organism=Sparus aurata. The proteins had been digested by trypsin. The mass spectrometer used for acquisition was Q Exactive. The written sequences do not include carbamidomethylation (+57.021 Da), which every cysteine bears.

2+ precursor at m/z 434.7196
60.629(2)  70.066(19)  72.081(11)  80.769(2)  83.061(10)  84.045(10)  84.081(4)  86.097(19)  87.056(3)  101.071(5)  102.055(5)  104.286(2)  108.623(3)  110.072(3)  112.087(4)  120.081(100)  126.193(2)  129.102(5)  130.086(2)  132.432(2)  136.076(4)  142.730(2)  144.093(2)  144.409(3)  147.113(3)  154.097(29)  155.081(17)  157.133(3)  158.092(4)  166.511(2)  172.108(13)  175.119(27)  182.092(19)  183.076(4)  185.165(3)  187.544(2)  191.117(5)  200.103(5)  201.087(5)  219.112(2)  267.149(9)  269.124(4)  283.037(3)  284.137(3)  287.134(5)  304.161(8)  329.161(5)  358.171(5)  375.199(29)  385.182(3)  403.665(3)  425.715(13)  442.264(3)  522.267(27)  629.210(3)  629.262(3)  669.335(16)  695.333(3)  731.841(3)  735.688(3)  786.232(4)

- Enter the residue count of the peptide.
  Its length is 7 residues.

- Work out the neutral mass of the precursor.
  Neutral mass = 2 × (m/z − 1.00728) = 867.425 Da.

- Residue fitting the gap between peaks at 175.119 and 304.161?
  The step is 129.042; glutamate (E) has residue mass 129.043 and matches it.

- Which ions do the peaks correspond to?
  175.119 = y1 +R | 304.161 = y2 +E | 375.199 = y3 +A | 522.267 = y4 +F | 669.335 = y5 +F | 200.103 = b2 +QA | 158.092 = y1-NH3 | 287.134 = y2-NH3 | 358.171 = y3-NH3 | 182.092 = b2-H2O | 183.076 = b2-NH3 | 329.161 = b3-H2O | 101.071 = a1 | 172.108 = a2 | 425.715 = precursor-H2O 2+ | 191.117 = int(AF-CO) | 201.087 = int(AE) | 219.112 = int(AF) | 84.045 = immonium E-H2O | 102.055 = immonium E | 112.087 = immonium R-NH3 | 120.081 = immonium F

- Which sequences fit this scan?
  {"QAFFAER": "firm, 99%"}

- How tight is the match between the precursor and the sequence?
  The m/z should be 434.7192 in theory, so the error is +0.9 ppm.

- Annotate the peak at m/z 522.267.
  m/z 522.267 is labelled y4, which refers to the last 4 residues (FAER), charge 1+.

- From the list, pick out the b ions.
  b2.